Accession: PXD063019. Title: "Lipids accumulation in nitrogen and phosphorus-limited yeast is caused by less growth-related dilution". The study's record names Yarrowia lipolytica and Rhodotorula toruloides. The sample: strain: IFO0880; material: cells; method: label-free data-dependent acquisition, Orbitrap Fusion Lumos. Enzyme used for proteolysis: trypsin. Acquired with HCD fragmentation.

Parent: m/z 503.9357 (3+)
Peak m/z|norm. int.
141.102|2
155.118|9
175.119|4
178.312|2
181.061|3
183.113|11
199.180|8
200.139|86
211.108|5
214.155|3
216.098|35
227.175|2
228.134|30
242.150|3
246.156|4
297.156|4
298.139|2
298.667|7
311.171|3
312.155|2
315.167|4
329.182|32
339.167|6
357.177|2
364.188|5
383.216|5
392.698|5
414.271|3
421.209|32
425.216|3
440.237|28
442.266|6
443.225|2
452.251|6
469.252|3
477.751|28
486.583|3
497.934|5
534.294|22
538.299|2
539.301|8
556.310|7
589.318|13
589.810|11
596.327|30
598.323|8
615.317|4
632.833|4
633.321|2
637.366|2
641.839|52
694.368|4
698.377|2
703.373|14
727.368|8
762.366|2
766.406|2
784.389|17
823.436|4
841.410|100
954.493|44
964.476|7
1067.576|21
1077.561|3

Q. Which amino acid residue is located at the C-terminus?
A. Arginine [R].

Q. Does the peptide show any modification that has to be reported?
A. No, none.

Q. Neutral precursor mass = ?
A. 1508.785 Da, i.e. (m/z − 1.00728) × 3.

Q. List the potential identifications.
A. {"NLSQLIGGMGVGHAR": "99%"}

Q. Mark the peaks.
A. y9 = 841.41, a2 = 200.14, y13^2 = 641.84, y10 = 954.49, internal SQ = 216.10, y9^2 = 421.21, internal LSQ = 329.18, y6 = 596.33, b2 = 228.13, y4 = 440.24, y10^2 = 477.75, y11^2 = 534.29, y11 = 1067.58, y8 = 784.39, y12-NH3^2 = 589.81, internal LI-CO = 199.18, y7 = 727.37, y12^2 = 598.32, y5 = 539.30, y6^2 = 298.67, b5 = 556.31, internal LSQL = 442.27, y8^2 = 392.70, y7^2 = 364.19, y3 = 383.22, precursor-H2O^3 = 497.93, b2-NH3 = 211.11, b3 = 315.17, y2 = 246.16, y1 = 175.12, b13^2 = 632.83, b3-H2O = 297.16, b4-H2O = 425.22, internal QL-CO = 214.16, internal QL = 242.15, internal LSQ-H2O = 311.17, b5-H2O = 538.30, internal LI = 227.18, b8-NH3 = 766.41, b4 = 443.23, y13-NH3^2 = 633.32, b3-NH3 = 298.14, y14^2 = 698.38

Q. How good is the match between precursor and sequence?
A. m/z calculated: 503.9367. Resulting error: -1.9 ppm.

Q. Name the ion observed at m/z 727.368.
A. Peak m/z 727.368 -> y7: the last 7 residues (MGVGHAR), charge 1+.

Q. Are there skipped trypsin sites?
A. There are none.

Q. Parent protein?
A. Amidophosphoribosyltransferase (RHTO0S_07e06106g, A0A061AZL1, Rhodotorula toruloides), residues 62 to 76; the same sequence is also encoded elsewhere (other genes: 2).